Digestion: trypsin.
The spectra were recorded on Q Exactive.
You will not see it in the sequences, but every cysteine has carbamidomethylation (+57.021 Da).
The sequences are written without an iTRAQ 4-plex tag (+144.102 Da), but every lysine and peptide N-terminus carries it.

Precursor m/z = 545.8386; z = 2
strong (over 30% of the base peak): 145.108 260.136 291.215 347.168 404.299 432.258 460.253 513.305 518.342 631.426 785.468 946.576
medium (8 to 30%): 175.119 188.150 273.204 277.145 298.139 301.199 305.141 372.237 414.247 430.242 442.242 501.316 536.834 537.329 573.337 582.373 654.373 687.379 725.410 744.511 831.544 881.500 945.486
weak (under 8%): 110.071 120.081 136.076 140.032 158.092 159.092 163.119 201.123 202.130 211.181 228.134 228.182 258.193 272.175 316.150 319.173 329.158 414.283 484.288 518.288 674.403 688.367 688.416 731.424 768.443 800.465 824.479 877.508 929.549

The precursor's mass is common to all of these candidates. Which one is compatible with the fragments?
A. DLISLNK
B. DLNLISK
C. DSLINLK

C. Totals of matched b and y ions: 6 for A, 4 for B and 12 for C.

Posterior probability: 0.99
Ions assigned: 291.215 -> y1+; 404.299 -> y2+; 518.342 -> y3+; 631.426 -> y4+; 744.511 -> y5+; 831.544 -> y6+; 260.136 -> b1+; 347.168 -> b2+; 460.253 -> b3+; 573.337 -> b4+; 687.379 -> b5+; 800.465 -> b6+; 273.204 -> y1-H2O+; 501.316 -> y3-NH3+; 329.158 -> b2-H2O+; 442.242 -> b3-H2O+; 319.173 -> a2+; 432.258 -> a3+; 536.834 -> precursor-H2O++; 537.329 -> precursor-NH3++; 201.123 -> internal-SL; 228.134 -> internal-IN; 145.108 -> whole tag